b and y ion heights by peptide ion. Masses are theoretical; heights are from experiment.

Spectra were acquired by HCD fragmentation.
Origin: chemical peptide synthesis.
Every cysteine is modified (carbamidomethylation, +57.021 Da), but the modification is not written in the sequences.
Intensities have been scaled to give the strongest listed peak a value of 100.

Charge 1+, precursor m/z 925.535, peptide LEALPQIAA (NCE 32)
161.092 3 y2
243.134 43 b2
274.176 6 y3
314.171 95 b3
402.235 5 y4
427.255 17 b4
499.287 100 y5
524.308 2 b5
612.372 4 y6
652.366 24 b6
765.451 6 b7
836.488 1 b8

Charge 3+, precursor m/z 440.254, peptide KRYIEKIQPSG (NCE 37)
163.071 51 y2
224.637 3 b3++
260.124 89 y3
281.179 3 b4++
285.203 15 b2
345.700 15 b5++
388.183 2 y4
409.748 35 b6++
436.248 9 y8++
448.267 18 b3
466.290 38 b7++
530.319 21 b8++
561.351 25 b4
578.846 2 b9++
629.362 9 y6
690.393 100 b5
818.488 36 b6
871.488 2 y8
931.572 9 b7
1059.631 2 b8

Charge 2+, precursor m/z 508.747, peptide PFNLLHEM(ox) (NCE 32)
166.053 31 y1
245.128 46 b2
295.096 15 y2
359.171 44 b3
361.703 14 b6++
426.224 11 b7++
432.155 100 y3
460.221 1 y7++
472.255 23 b4
545.239 37 y4
585.340 10 b5
658.323 24 y5
722.398 8 b6
772.366 82 y6
919.434 68 y7

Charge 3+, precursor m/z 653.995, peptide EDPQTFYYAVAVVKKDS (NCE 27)
245.077 37 b2
349.172 12 y3
373.724 12 y7++
423.258 12 y8++
458.777 12 y9++
477.267 12 y4
540.308 19 y10++
576.335 25 y5
621.840 56 y11++
675.404 19 y6
695.374 62 y12++
745.898 100 y13++
809.927 25 y14++
845.509 12 y8
858.454 100 y15++
916.546 6 y9

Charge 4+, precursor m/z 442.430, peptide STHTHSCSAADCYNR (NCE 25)
175.119 24 y1
226.616 5 y3++
289.162 95 y2
306.632 13 y4++
406.161 8 b7++
449.677 26 b8++
452.225 100 y3
485.196 66 b9++
520.714 59 b10++
578.228 72 b11++
612.256 31 y4
658.243 6 b12++
727.283 9 y5
811.315 6 b7
1155.448 11 b11

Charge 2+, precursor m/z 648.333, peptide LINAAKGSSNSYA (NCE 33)
227.175 100 b2
253.118 82 y2
340.150 4 y3
341.218 46 b3
412.255 25 b4
478.762 7 b10++
483.293 18 b5
522.278 14 b11++
611.388 4 b6
668.409 7 b7
755.441 11 b8
813.374 25 y8
842.473 7 b9
884.411 29 y9
955.448 18 y10
956.516 18 b10
1043.548 46 b11
1069.491 71 y11
1182.575 4 y12

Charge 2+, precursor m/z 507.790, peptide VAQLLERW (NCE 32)
171.113 30 b2
205.097 9 y1
299.171 30 b3
302.166 6 y4++
361.198 20 y2
412.255 6 b4
422.737 1 y6++
490.241 39 y3
603.325 85 y4
716.409 100 y5
810.483 4 b7
844.468 65 y6
915.505 48 y7

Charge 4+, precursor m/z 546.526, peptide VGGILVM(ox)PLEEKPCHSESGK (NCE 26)
147.113 2 y1
157.097 6 b2
214.119 8 b3
291.166 2 y3
327.203 6 b4
440.287 10 b5
451.195 2 y8++
499.905 12 y13+++
515.243 1 y9++
539.355 12 b6
548.917 16 y14+++
579.764 2 y10++
581.940 5 y15+++
619.634 13 y16+++
644.285 12 y11++
657.329 2 y17+++
676.336 2 y18+++
686.391 4 b7
695.343 4 y19+++
700.827 6 y12++
749.354 100 y13++
822.871 27 y14++
872.406 15 y15++
901.383 6 y8
928.948 6 y16++
1029.478 2 y9

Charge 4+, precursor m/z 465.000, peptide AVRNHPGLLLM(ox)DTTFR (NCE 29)
175.119 10 y1
221.132 2 b4++
289.662 5 b5++
322.187 13 y2
338.188 2 b6++
366.699 15 b7++
423.235 100 y3
441.257 2 b4
479.783 99 b9++
524.283 22 y4
536.325 42 b10++
578.316 40 b5
609.842 3 b11++
639.310 35 y5
667.356 5 b12++
786.345 4 y6
845.474 3 b8
958.558 3 b9

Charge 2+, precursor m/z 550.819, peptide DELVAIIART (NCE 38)
120.066 3 y1
245.077 100 b2
276.167 4 y2
347.204 9 y3
358.161 35 b3
457.229 5 b4
460.288 21 y4
528.266 3 b5
573.372 27 y5
644.409 89 y6
743.477 40 y7
856.561 14 y8

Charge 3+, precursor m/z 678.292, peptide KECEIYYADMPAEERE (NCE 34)
148.060 8 y1
258.145 4 b2
304.162 10 y2
365.672 37 y6++
418.175 3 b3
431.192 2 y7++
433.204 17 y3
547.218 6 b4
562.247 13 y4
633.284 28 y5
660.302 22 b5
730.337 100 y6
823.365 29 b6
861.377 15 y7
976.404 11 y8
986.429 8 b7
1047.441 6 y9
1057.466 2 b8
1172.493 15 b9